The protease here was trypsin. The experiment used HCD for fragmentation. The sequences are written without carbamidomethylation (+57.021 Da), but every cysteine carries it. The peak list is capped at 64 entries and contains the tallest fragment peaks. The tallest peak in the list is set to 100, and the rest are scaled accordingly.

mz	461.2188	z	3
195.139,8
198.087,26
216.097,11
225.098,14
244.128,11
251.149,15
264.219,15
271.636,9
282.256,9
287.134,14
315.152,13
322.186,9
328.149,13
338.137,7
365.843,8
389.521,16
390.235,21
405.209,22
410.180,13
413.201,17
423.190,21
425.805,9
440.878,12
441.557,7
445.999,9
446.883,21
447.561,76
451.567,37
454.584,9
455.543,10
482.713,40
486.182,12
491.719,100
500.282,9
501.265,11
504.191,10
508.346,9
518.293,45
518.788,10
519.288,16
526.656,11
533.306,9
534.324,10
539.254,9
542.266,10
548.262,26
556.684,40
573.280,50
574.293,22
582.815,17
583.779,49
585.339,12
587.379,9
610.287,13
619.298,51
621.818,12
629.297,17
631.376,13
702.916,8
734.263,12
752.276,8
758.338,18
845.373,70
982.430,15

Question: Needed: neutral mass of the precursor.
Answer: Computed: 1380.635 Da. Method: (m/z − 1.00728) × 3.

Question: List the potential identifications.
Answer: [+43.0058]-TAALHSESHTER
ID confidence: very strong
Next best: -

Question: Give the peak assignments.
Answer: 198.087 (b2-H2O), 216.097 (b2), 225.098 (internal HS), 251.149 (internal LH), 271.636 (y4(2+)), 287.134 (b3), 315.152 (y5(2+)), 322.186 (internal ALH), 365.843 (y9(3+)), 389.521 (y10(3+)), 405.209 (y3), 413.201 (y11(3+)), 423.190 (y7(2+)), 455.543 (precursor-NH3(3+)), 482.713 (y8-H2O(2+)), 491.719 (y8(2+)), 539.254 (y9-H2O(2+)), 542.266 (y4), 548.262 (y9(2+)), 583.779 (y10(2+)), 610.287 (y11-H2O(2+)), 619.298 (y11(2+)), 629.297 (y5), 758.338 (y6), 845.373 (y7), 982.430 (y8)